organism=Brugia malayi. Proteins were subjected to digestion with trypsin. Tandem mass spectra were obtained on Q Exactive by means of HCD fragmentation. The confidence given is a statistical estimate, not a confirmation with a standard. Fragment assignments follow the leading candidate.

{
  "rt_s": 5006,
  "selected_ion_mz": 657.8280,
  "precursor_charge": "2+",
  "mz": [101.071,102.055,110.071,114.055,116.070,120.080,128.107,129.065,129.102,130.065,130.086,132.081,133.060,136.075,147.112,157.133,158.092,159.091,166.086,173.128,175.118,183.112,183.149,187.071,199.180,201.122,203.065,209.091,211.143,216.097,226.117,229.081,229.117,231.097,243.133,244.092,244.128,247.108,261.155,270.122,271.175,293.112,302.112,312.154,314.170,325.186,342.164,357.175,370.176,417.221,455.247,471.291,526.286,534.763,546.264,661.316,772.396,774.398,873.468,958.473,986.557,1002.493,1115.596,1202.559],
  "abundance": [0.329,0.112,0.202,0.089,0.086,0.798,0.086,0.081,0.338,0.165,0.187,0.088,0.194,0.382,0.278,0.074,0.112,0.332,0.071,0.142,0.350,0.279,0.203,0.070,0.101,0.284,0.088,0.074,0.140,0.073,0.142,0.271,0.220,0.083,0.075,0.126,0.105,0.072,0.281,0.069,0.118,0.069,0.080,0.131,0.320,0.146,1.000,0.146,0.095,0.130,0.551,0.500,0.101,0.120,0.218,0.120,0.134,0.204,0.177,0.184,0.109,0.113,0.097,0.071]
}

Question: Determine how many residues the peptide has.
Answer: 10 amino acid residues.

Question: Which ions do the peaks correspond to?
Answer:
mz,ion
147.112,y1
261.155,y2
471.291,y4
772.396,y6
958.473,y7
229.117,b2
357.175,b3
129.102,y1-H2O
130.086,y1-NH3
244.128,y2-NH3
534.763,y8-H2O++
201.122,a2
325.186,internal PLN
101.071,Q immonium
159.091,W immonium

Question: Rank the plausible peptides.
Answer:
1. IDQWDWPLNK: 99%